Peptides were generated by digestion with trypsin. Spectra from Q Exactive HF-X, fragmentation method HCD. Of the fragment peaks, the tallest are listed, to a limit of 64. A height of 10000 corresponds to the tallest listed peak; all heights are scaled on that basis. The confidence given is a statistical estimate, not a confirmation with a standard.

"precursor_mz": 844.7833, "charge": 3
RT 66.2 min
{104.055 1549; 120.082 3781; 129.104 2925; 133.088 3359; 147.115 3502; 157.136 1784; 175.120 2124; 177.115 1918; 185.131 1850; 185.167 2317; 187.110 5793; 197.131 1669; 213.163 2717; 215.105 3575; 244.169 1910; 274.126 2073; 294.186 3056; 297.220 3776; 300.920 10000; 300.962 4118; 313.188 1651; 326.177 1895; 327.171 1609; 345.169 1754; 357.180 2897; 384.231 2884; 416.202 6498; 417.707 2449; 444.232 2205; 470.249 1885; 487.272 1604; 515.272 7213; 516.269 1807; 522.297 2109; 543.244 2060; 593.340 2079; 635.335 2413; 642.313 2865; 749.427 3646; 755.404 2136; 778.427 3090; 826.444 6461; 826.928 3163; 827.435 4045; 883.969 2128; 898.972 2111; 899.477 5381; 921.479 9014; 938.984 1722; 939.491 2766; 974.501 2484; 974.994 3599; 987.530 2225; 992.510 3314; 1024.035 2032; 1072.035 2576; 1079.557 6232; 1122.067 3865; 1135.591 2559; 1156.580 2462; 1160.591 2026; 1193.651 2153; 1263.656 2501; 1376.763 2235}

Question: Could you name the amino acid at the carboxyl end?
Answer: K, lysine.

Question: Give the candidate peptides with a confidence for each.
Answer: MAAAAVPASDTAVIAISAGDGVADLFK (confident, 99%)

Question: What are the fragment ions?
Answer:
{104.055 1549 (immonium M); 120.082 3781 (immonium F); 129.104 2925 (y1-H2O); 133.088 3359 (unassigned); 147.115 3502 (y1); 157.136 1784 (unassigned); 175.120 2124 (unassigned); 177.115 1918 (unassigned); 185.131 1850 (unassigned); 185.167 2317 (unassigned); 187.110 5793 (unassigned); 197.131 1669 (unassigned); 213.163 2717 (unassigned); 215.105 3575 (unassigned); 244.169 1910 (unassigned); 274.126 2073 (b3); 294.186 3056 (y2); 297.220 3776 (unassigned); 300.920 10000 (unassigned); 300.962 4118 (unassigned); 313.188 1651 (internal-AAAV); 326.177 1895 (unassigned); 327.171 1609 (unassigned); 345.169 1754 (b4); 357.180 2897 (unassigned); 384.231 2884 (unassigned); 416.202 6498 (b5); 417.707 2449 (unassigned); 444.232 2205 (unassigned); 470.249 1885 (unassigned); 487.272 1604 (unassigned); 515.272 7213 (b6); 516.269 1807 (unassigned); 522.297 2109 (y4); 543.244 2060 (internal-PASDTA); 593.340 2079 (y5); 635.335 2413 (unassigned); 642.313 2865 (unassigned); 749.427 3646 (y7); 755.404 2136 (unassigned); 778.427 3090 (unassigned); 826.444 6461 (unassigned); 826.928 3163 (unassigned); 827.435 4045 (unassigned); 883.969 2128 (unassigned); 898.972 2111 (unassigned); 899.477 5381 (unassigned); 921.479 9014 (y9); 938.984 1722 (unassigned); 939.491 2766 (unassigned); 974.501 2484 (y10-H2O); 974.994 3599 (unassigned); 987.530 2225 (unassigned); 992.510 3314 (y10); 1024.035 2032 (unassigned); 1072.035 2576 (unassigned); 1079.557 6232 (y11); 1122.067 3865 (unassigned); 1135.591 2559 (unassigned); 1156.580 2462 (b13); 1160.591 2026 (unassigned); 1193.651 2153 (unassigned); 1263.656 2501 (y13); 1376.763 2235 (y14)}

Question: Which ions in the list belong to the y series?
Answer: y1, y2, y4, y5, y7, y9, y10, y11, y13 and y14.

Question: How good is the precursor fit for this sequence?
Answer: theoretical_mz=844.7720; error=+13.4 ppm.